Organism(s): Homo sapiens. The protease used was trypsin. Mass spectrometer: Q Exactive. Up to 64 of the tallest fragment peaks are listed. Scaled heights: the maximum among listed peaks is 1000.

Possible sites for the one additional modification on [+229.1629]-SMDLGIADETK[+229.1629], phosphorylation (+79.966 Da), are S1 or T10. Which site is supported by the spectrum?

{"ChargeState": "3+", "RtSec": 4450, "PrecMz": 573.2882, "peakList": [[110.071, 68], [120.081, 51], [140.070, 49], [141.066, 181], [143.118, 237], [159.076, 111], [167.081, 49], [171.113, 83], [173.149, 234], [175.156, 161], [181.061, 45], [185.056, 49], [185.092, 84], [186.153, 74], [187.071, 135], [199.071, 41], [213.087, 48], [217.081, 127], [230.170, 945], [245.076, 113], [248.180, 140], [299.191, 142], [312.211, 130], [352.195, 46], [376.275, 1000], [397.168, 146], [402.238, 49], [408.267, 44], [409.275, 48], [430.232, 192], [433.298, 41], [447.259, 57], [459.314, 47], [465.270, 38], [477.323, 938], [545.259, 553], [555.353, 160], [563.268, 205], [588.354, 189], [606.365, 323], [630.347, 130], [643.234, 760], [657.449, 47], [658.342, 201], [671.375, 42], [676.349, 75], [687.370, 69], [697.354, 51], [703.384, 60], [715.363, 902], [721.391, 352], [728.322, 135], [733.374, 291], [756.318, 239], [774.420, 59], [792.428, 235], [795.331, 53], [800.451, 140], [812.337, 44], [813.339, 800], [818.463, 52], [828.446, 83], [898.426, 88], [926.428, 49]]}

For y2 at 477.323, b3 at 643.234 and b5 at 813.339, S1 gives a match and placement on T10 gives none. Result: site S1, [+229.1629]-S[+79.9663]MDLGIADETK[+229.1629].

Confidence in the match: 99%
Peaks accounted for:
143.118: LG-CO internal
159.076: AD-CO internal
171.113: LG internal
187.071: AD internal
217.081: DE-CO internal
230.170: whole tag
245.076: DE internal
352.195: y4-H2O++
376.275: y1
397.168: b1
430.232: b2-H3PO4
459.314: y2-H2O
477.323: y2
545.259: b3-H3PO4
588.354: y3-H2O
606.365: y3
643.234: b3
658.342: b4-H3PO4
703.384: y4-H2O
715.363: b5-H3PO4
721.391: y4
728.322: a4
756.318: b4
774.420: y5-H2O
792.428: y5
795.331: b5-H2O
813.339: b5
828.446: b6-H3PO4
898.426: a6
926.428: b6